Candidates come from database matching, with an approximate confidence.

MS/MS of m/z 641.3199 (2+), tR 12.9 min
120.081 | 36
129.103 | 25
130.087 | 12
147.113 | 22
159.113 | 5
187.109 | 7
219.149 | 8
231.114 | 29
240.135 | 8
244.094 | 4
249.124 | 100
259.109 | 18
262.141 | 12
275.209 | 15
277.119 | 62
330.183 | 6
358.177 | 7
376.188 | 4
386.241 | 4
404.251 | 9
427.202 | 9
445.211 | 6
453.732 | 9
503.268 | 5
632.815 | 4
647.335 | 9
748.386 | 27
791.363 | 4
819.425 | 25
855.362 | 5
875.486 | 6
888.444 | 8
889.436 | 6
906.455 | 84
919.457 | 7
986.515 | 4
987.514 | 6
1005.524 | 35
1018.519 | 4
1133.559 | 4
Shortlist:
1. EFVSATNEEKK (99%)
Elemental formula: C55H88N14O21
Calculated mass: 1280.6248 Da
Precursor error: +0.3 ppm
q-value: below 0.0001
Observed mass: 1280.625 Da
Peak labels:
120.081 | 36 = immonium F
129.103 | 25 = y1-H2O
130.087 | 12 = y1-NH3
147.113 | 22 = y1
159.113 | 5 = int. VS-CO
187.109 | 7 = int. VS
219.149 | 8 = unassigned
231.114 | 29 = unassigned
240.135 | 8 = unassigned
244.094 | 4 = int. NE
249.124 | 100 = a2
259.109 | 18 = b2-H2O
262.141 | 12 = unassigned
275.209 | 15 = y2
277.119 | 62 = b2
330.183 | 6 = unassigned
358.177 | 7 = b3-H2O
376.188 | 4 = b3
386.241 | 4 = y3-H2O
404.251 | 9 = y3
427.202 | 9 = unassigned
445.211 | 6 = b4-H2O
453.732 | 9 = y8++
503.268 | 5 = y9++
632.815 | 4 = unassigned
647.335 | 9 = y5
748.386 | 27 = y6
791.363 | 4 = unassigned
819.425 | 25 = y7
855.362 | 5 = unassigned
875.486 | 6 = unassigned
888.444 | 8 = y8-H2O
889.436 | 6 = y8-NH3
906.455 | 84 = y8
919.457 | 7 = unassigned
986.515 | 4 = unassigned
987.514 | 6 = y9-H2O
1005.524 | 35 = y9
1018.519 | 4 = unassigned
1133.559 | 4 = unassigned

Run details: The proteins were cleaved with trypsin. Note that fragmentation was by HCD.